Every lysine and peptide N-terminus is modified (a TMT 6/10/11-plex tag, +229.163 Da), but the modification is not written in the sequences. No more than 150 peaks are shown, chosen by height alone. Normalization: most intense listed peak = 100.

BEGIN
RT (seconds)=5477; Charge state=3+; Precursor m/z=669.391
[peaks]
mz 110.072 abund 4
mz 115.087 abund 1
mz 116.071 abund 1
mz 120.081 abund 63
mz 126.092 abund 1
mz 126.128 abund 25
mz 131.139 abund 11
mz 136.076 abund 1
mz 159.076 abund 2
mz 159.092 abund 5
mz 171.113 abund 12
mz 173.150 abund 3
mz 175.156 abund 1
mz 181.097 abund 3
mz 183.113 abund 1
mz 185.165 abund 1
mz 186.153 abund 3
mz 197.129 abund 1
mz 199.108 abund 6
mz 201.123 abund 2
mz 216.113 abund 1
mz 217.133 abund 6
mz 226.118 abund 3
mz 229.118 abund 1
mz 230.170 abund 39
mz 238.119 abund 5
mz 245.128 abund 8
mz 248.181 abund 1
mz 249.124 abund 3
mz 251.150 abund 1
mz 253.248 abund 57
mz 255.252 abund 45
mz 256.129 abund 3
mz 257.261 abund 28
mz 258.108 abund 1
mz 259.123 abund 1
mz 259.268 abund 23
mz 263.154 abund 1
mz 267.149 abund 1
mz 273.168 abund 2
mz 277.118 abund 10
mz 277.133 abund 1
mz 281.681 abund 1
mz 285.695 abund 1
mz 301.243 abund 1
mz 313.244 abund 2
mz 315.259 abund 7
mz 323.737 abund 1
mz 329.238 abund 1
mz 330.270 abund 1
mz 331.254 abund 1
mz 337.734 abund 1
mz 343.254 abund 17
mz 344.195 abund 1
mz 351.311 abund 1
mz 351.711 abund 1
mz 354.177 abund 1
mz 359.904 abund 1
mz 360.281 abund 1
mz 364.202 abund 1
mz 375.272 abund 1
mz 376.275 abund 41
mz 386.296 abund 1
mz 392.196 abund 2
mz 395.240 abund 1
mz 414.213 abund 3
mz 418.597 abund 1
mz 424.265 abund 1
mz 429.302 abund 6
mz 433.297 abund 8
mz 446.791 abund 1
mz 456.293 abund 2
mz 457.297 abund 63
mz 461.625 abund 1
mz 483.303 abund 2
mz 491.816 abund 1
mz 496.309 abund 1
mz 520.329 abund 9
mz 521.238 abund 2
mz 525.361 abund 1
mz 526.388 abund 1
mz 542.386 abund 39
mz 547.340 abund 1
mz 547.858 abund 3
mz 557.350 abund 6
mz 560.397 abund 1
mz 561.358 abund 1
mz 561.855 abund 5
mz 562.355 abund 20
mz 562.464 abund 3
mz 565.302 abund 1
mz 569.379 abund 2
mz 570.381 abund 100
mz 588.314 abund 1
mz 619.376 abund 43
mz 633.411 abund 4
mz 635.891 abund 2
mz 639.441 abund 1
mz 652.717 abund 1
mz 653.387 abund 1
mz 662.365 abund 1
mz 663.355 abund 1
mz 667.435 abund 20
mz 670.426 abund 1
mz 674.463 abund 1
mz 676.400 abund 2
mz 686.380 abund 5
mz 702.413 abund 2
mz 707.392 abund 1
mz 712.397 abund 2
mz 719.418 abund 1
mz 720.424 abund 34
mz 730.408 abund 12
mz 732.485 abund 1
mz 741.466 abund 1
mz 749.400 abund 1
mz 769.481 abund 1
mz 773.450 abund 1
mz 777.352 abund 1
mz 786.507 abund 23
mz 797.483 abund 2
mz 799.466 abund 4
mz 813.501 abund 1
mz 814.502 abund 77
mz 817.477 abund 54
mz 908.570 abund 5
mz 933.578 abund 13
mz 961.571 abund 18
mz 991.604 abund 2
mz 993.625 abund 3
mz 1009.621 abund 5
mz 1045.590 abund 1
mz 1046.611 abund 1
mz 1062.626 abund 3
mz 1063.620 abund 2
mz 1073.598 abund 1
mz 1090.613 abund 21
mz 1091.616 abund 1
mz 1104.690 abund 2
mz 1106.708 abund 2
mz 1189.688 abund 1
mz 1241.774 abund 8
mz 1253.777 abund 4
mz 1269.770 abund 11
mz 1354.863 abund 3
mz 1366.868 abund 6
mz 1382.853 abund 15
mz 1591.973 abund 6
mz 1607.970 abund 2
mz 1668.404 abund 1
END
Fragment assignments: 376.275 y(1) +K | 562.355 y(2) +W | 281.681 y(2) 2+ | 619.376 y(3) +G | 720.424 y(4) +T | 817.477 y(5) +P | 1045.590 y(7) +EV | 343.254 b(1) +L | 457.297 b(2) +N | 570.381 b(3) +L | 667.435 b(4) +P | 814.502 b(5) +F | 961.571 b(6) +F | 1090.613 b(7) +E | 1189.688 b(8) +V | 273.168 y(2)-NH3 2+ | 702.413 y(4)-H2O | 351.711 y(4)-H2O 2+ | 799.466 y(5)-H2O | 588.314 y(8)-NH3 2+ | 797.483 b(5)-NH3 | 315.259 a(1) | 429.302 a(2) | 542.386 a(3) | 639.441 a(4) | 786.507 a(5) | 933.578 a(6) | 159.076 internal TG | 171.113 internal PT-CO | 181.097 internal PT-H2O | 197.129 internal VP | 199.108 internal PT | 201.123 internal EV-CO | 217.133 internal PF-CO | 229.118 internal EV | 238.119 internal PTG-H2O | 245.128 internal PF | 249.124 internal FE-CO | 256.129 internal PTG | 277.118 internal FE | 392.196 internal PFF | 521.238 internal PFFE | 120.081 immonium F | 159.092 immonium W | 230.170 whole tag | 126.128 reporter ion | 131.139 reporter ion | 1091.616 b(7) isotope
Possible sequences:
1. LNLPFFEVPTGWK (confidence 99%)
Intensity explained: 69%

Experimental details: The sample analysed here came from Lathyrus oleraceus subsp. oleraceus. Sample conditions: material: seed protein isolate. The proteins underwent trypsin digestion. Data were collected on Q Exactive.